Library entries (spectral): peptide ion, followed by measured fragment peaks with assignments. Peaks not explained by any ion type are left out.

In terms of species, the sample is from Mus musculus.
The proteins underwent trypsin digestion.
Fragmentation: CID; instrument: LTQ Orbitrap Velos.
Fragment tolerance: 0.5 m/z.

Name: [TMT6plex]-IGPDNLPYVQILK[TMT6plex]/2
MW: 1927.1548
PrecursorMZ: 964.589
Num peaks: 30
343.21 14 b1
376.21 17 y1
400.27 8 b2
489.35 20 y2
602.51 12 y3
612.40 73 b4
613.41 12 b4+i
726.33 26 b5
730.48 20 y4
811.49 24 y5-H2O
829.55 12 y5
839.48 50 b6
840.49 10 b6+i
955.72 34 precursor-H2O^2
1089.59 77 y7
1090.64 26 y7+i
1099.51 8 b8
1198.69 17 b9
1202.69 14 y8
1316.72 100 y9
1317.71 30 y9+i
1326.69 14 b10
1327.78 8 b10+i
1439.72 17 b11
1440.66 8 b11+i
1528.81 9 y11
1552.76 25 b12
1553.81 9 b12+i
1585.84 28 y12
1586.82 11 y12+i
Reliability: 0.99

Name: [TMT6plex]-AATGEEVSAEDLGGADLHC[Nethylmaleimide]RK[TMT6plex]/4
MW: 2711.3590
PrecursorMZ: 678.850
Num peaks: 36
394.88 9 b6^2
444.38 19 b7^2
449.34 3 y4^2
473.42 5 b3
488.01 18 b8^2
505.79 9 y5^2
530.36 4 b4
556.85 6 y12^3
588.06 8 b10^2
598.83 8 y7^2
609.57 25 y14^3
627.29 35 y8^2
642.56 13 y15^3
645.50 4 b11^2
655.81 100 y9^2
659.36 13 b5
660.36 5 b5+i
712.36 25 y10^2
730.59 6 b13^2
769.84 41 y11^2
788.39 50 b6
789.37 20 b6+i
825.57 10 y12-H2O^2
834.63 81 y12^2
870.13 46 y13^2
887.43 45 b7
888.40 21 b7+i
904.69 9 y14-H2O^2
913.65 76 y14^2
956.42 6 b8-H2O
963.22 6 y15^2
974.44 12 b8
975.45 5 b8+i
1045.43 5 b9
1289.52 7 b11
1290.52 4 b11+i
Reliability: 0.99

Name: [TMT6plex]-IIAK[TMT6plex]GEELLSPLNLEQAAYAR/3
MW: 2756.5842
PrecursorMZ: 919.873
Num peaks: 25
456.29 9 b2
535.98 16 b6^2
600.61 73 b7^2
657.08 71 b8^2
679.42 20 y6
680.38 9 y6+i
713.59 80 b9^2
748.30 34 b10-H2O^2 or b10-NH3^2
757.10 100 b10^2
808.31 14 y7
975.95 22 b14^2
1035.45 22 y9
1036.53 12 y9+i
1040.54 26 b15^2
1053.64 9 b6-NH3
1151.65 16 y19^2
1208.46 26 y20^2
1245.62 61 y11
1246.66 59 y11+i
1292.58 24 b20^2
1332.65 40 y12
1333.67 33 y12+i
1425.76 14 b9
1512.80 11 b10
1513.79 9 b10+i
Reliability: 0.99